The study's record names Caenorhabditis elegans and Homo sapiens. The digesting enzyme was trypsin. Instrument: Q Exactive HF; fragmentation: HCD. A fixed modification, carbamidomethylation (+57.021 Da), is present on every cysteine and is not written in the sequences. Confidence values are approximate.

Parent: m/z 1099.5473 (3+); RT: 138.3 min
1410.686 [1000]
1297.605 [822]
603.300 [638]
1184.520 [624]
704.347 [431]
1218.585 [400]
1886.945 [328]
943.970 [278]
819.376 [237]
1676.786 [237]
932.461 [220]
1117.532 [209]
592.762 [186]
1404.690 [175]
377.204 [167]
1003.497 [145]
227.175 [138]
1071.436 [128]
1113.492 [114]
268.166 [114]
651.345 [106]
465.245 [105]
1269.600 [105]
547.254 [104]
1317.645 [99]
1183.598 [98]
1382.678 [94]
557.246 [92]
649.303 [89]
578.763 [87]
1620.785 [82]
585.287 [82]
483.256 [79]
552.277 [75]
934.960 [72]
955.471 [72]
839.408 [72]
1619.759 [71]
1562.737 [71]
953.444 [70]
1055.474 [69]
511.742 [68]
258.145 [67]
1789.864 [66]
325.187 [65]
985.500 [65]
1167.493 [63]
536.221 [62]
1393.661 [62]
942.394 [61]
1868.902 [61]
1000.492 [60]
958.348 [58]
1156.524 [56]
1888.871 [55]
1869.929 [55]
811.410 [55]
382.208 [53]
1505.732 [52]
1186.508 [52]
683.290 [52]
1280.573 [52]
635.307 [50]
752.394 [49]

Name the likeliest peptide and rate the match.
#1 IIEGAMSHNCAIIPIGGGTSVTNALDTPETEK 99%

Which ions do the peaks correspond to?
1410.686: b13, 1297.605: b12, 603.300: y5, 1184.520: b11, 704.347: y6, 1218.585: y11, 1886.945: y19, 943.970: y19²⁺, 819.376: y7, 1676.786: y17, 932.461: y8, 1117.532: y10, 592.762: b11²⁺, 1404.690: y13, 377.204: y3, 1003.497: y9, 227.175: b2, 1113.492: b10, 268.166: internal PIG, 1269.600: a12, 1317.645: y12, 557.246: b10²⁺, 649.303: b12²⁺, 585.287: y5-H2O, 483.256: internal PIGGGT, 934.960: y19-H2O²⁺, 839.408: b8, 1619.759: y16, 1562.737: y15, 953.444: b9, 258.145: y2-H2O, 1789.864: y18, 325.187: internal PIGG, 985.500: y9-H2O, 1167.493: b11-NH3, 1393.661: b13-NH3, 1868.902: y19-H2O, 1156.524: a11, 1869.929: y19-NH3, 811.410: a8, 382.208: internal PIGGG, 1505.732: y14, 1280.573: b12-NH3